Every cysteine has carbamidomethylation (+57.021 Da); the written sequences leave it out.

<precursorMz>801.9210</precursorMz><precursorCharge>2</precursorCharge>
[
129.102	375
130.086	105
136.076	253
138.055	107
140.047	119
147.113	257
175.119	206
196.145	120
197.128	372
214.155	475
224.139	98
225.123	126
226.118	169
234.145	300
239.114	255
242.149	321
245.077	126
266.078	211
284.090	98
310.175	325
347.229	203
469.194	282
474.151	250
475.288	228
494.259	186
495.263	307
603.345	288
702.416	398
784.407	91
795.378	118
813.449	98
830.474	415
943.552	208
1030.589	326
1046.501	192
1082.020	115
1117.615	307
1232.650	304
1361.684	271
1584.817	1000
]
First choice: QLEDSSLQVQQLSK
Probability correct: 0.99
Also possible: none in contention
Modified residues: none; Intensity explained: 55%; Bonds covered: 12 of 13; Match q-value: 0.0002; Residues whose order the peaks leave open: Q1-L2
Matched peaks:
147.113 → y1 +K
234.145 → y2 +S
347.229 → y3 +L
475.288 → y4 +Q
603.345 → y5 +Q
702.416 → y6 +V
830.474 → y7 +Q
943.552 → y8 +L
1030.589 → y9 +S
1117.615 → y10 +S
1232.650 → y11 +D
1361.684 → y12 +E
242.149 → b2 +QL
129.102 → y1-H2O
130.086 → y1-NH3
813.449 → y7-NH3
224.139 → b2-H2O
225.123 → b2-NH3
469.194 → b4-NH3
214.155 → a2
245.077 → internal ED

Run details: Species: Nematostella vectensis. Digestion protease: trypsin. The data come from Q Exactive. Processing: isotope clusters collapsed and converted to charge 1; other peaks left as measured.